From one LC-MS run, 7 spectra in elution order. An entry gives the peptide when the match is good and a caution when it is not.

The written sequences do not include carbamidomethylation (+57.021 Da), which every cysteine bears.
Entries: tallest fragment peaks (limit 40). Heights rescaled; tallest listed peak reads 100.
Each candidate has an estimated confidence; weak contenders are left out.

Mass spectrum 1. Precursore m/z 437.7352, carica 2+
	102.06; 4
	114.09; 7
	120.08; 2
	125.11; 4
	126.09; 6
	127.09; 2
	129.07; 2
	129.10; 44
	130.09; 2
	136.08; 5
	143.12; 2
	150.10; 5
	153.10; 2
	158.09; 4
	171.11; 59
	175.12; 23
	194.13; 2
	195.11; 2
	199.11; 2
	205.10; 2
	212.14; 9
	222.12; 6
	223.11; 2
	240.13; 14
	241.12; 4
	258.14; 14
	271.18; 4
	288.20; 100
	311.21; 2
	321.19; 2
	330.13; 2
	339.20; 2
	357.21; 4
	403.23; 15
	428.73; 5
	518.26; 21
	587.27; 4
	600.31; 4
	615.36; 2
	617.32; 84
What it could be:
- (+42.01)-SKVDDLR	0.85
Modified residues: acetylation on the N-terminus | Elemental formula: C36H63N11O14 | Matched intensity: 64% | Source protein: 26S proteasome regulatory subunit 4 (PSMC1, P62191) | Taxon: Homo sapiens | Order not shown by the fragments: S1-K2
Peak identities: 175.12 [y(1)+]; 288.20 [y(2)+]; 403.23 [y(3)+]; 518.26 [y(4)+]; 617.32 [y(5)+]; 258.14 [b(2)+]; 357.21 [b(3)+]; 587.27 [b(5)+]; 158.09 [y(1)-NH3+]; 271.18 [y(2)-NH3+]; 240.13 [b(2)-H2O+]; 241.12 [b(2)-NH3+]; 339.20 [b(3)-H2O+]; 102.06 [a(1)+]; 428.73 [p-H2O++]; 330.13 [internal-VDD]

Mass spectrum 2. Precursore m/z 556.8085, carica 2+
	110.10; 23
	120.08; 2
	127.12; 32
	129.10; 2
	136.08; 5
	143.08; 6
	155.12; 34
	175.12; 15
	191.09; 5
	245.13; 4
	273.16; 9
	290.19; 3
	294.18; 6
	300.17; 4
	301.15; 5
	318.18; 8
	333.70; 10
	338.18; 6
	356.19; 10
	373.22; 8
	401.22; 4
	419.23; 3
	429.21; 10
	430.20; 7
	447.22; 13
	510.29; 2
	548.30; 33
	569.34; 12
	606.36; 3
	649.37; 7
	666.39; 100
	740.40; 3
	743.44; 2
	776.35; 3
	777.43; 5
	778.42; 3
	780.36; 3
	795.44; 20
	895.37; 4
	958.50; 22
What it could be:
- (+26.02)-KYEPPVPTR	0.90
Modified residues: an acetaldehyde adduct on the N-terminus | Matched intensity: 82% | Source protein: 26S proteasome regulatory subunit 4 (PSMC1, P62191) | Taxon: Homo sapiens | Order not shown by the fragments: P5-V6
Peak identities: 175.12 [y(1)+]; 373.22 [y(3)+]; 569.34 [y(5)+]; 666.39 [y(6)+]; 333.70 [y(6)++]; 795.44 [y(7)+]; 958.50 [y(8)+]; 155.12 [b(1)+]; 318.18 [b(2)+]; 447.22 [b(3)+]; 740.40 [b(6)+]; 419.23 [b(7)++]; 356.19 [y(3)-NH3+]; 649.37 [y(6)-NH3+]; 777.43 [y(7)-H2O+]; 300.17 [b(2)-H2O+]; 301.15 [b(2)-NH3+]; 429.21 [b(3)-H2O+]; 430.20 [b(3)-NH3+]; 127.12 [a(1)+]; 290.19 [a(2)+]; 548.30 [p-NH3++]; 294.18 [internal-PPV]; 136.08 [Y immonium]

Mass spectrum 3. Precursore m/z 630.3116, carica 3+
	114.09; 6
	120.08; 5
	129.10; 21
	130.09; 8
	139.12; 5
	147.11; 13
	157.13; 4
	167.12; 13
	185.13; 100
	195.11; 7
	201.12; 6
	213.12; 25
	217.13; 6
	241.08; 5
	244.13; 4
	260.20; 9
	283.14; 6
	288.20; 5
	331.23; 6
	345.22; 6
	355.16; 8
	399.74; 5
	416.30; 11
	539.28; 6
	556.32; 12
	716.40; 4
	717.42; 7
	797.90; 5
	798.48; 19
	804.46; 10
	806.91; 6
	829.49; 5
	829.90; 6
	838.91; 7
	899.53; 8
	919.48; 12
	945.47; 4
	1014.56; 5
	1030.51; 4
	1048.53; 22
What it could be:
- (+42.01)-AVEEEDKM(+15.99)TPEQLAIK	0.35
Peak identities: 147.11 [y(1)+]; 260.20 [y(2)+]; 331.23 [y(3)+]; 798.48 [y(7)+]; 399.74 [y(7)++]; 899.53 [y(8)+]; 838.91 [y(14)++]; 213.12 [b(2)+]; 129.10 [y(1)-H2O+]; 130.09 [y(1)-NH3+]; 806.91 [y(14)-CH4SO++]; 829.90 [y(14)-H2O++]; 195.11 [b(2)-H2O+]; 185.13 [a(2)+]; 244.13 [internal-DK]; 355.16 [internal-PEQ]; 539.28 [internal-PEQLA]

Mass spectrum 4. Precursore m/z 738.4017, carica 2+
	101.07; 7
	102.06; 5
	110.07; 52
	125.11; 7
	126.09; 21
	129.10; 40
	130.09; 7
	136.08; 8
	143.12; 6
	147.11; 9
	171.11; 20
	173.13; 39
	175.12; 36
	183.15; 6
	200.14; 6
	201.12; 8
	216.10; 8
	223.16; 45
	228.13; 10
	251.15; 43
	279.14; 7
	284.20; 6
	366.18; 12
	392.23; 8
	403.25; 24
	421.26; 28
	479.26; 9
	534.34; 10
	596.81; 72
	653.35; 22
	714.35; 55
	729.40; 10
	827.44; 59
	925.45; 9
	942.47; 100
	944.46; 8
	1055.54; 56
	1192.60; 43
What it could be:
- (+42.01)-KIHIDLPNEQAR	0.85
- K(+42.01)IHIDLPNEQAR	0.05
The doubt is over which residue is modified.
Modified residues: acetylation on the N-terminus | Elemental formula: C64H106N20O20 | Matched intensity: 78% | Source protein: 26S proteasome regulatory subunit 10B (PSMC6, P62333) | Taxon: Homo sapiens | Order not shown by the fragments: P7-A11
Peak identities for the first candidate: 175.12 [y(1)+]; 714.35 [y(6)+]; 827.44 [y(7)+]; 942.47 [y(8)+]; 1055.54 [y(9)+]; 1192.60 [y(10)+]; 596.81 [y(10)++]; 653.35 [y(11)++]; 171.11 [b(1)+]; 284.20 [b(2)+]; 421.26 [b(3)+]; 534.34 [b(4)+]; 403.25 [b(3)-H2O+]; 143.12 [a(1)+]; 729.40 [p-H2O++]; 223.16 [internal-IH-CO]; 251.15 [internal-IH]; 366.18 [internal-HID]; 479.26 [internal-IHID]; 101.07 [Q immonium]; 102.06 [E immonium]; 110.07 [H immonium]

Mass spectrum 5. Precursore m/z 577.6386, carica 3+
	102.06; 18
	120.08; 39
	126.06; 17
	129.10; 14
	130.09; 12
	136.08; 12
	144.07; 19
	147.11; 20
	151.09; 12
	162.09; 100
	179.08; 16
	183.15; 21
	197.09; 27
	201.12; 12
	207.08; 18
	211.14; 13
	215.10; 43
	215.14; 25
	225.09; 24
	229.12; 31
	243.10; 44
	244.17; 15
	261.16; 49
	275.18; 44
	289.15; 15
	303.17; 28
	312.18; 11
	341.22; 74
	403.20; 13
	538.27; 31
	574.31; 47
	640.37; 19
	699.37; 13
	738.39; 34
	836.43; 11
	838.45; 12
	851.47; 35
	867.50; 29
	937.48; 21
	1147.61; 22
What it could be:
- (+42.01)-EAVELPLTHFELYK	0.35
Peak identities: 147.11 [y(1)+]; 699.37 [y(5)+]; 836.43 [y(6)+]; 937.48 [y(7)+]; 1147.61 [y(9)+]; 574.31 [y(9)++]; 243.10 [b(2)+]; 129.10 [y(1)-H2O+]; 130.09 [y(1)-NH3+]; 225.09 [b(2)-H2O+]; 144.07 [a(1)+]; 215.10 [a(2)+]; 102.06 [E immonium]; 120.08 [F immonium]; 136.08 [Y immonium]

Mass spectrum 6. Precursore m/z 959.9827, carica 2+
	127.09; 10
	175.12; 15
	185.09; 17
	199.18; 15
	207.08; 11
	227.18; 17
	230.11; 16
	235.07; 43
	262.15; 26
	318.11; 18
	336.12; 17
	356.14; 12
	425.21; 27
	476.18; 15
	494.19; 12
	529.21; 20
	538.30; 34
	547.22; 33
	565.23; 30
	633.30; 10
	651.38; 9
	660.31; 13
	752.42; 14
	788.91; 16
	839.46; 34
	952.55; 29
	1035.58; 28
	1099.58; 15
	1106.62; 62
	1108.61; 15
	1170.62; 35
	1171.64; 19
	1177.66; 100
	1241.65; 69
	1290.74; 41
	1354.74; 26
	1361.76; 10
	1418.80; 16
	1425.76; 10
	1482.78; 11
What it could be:
- AM(+31.99)TTGAIAAM(+15.99)LSTILYSR	0.90
Modified residues: dioxidation on M2 and oxidation on M10 | Elemental formula: C81H139N21O28S2 | Matched intensity: 85% | Source protein: Proteasome subunit beta type-1 (PSMB1, P20618) | Taxon: Homo sapiens | Order not shown by the fragments: A1-M2, T4-G5
Peak identities: 175.12 [y(1)+]; 262.15 [y(2)+]; 425.21 [y(3)+]; 538.30 [y(4)+]; 651.38 [y(5)+]; 752.42 [y(6)+]; 839.46 [y(7)+]; 952.55 [y(8)+]; 1099.58 [y(9)+]; 1170.62 [y(10)+]; 1241.65 [y(11)+]; 1354.74 [y(12)+]; 1425.76 [y(13)+]; 235.07 [b(2)+]; 336.12 [b(3)+]; 494.19 [b(5)+]; 565.23 [b(6)+]; 1035.58 [y(9)-CH4SO+]; 1106.62 [y(10)-CH4SO+]; 1177.66 [y(11)-CH4SO+]; 1290.74 [y(12)-CH4SO+]; 1418.80 [y(14)-CH4SO+]; 318.11 [b(3)-H2O+]; 476.18 [b(5)-H2O+]; 547.22 [b(6)-H2O+]; 660.31 [b(7)-H2O+]; 207.08 [a(2)+]; 199.18 [internal-IL-CO]; 227.18 [internal-IL]; 230.11 [internal-TGA]

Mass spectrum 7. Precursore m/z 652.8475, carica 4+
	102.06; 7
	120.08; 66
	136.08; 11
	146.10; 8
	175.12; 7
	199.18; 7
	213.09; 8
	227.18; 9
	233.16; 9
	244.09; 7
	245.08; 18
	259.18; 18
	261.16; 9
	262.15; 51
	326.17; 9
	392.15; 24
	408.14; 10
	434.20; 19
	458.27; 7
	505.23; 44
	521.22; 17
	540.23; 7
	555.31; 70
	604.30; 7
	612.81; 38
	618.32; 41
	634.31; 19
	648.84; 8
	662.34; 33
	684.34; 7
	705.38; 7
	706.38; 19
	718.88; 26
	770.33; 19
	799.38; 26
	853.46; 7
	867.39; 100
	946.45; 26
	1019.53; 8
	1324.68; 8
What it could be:
- (+42.01)-KFHGILDQGEGVLIIFDEPPVDK	0.25
Peak identities: 458.27 [y(4)+]; 555.31 [y(5)+]; 684.34 [y(6)+]; 799.38 [y(7)+]; 946.45 [y(8)+]; 853.46 [b(7)+]; 612.81 [b(11)++]; 662.34 [b(12)++]; 718.88 [b(13)++]; 604.30 [b(11)-NH3++]; 244.09 [internal-GEG]; 392.15 [internal-FDE]; 505.23 [internal-IFDE]; 102.06 [E immonium]; 120.08 [F immonium]

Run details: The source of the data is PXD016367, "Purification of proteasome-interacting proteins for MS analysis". Taxonomy: Homo sapiens. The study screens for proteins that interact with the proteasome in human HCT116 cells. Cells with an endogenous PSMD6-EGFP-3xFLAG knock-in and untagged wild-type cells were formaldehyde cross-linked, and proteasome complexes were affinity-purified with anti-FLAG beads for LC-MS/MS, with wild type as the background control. Formaldehyde cross-linking, lysis with bortezomib, anti-FLAG agarose pull-down, 3xFLAG peptide elution, decrosslinking in LDS buffer, short SDS-PAGE, in-gel trypsin digestion, LC-MS/MS on Q Exactive. Recorded for this sample: strain: HCT116; material: cells; genotype: PSMD6-EGFP-3xFLAG knock-in (homozygous); treatment: formaldehyde cross-linking 0.2%; extract: anti-FLAG pull-down, FLAG peptide elution. The enzyme used for digestion was trypsin. Peptides were fragmented with HCD and the spectra were recorded on Q Exactive.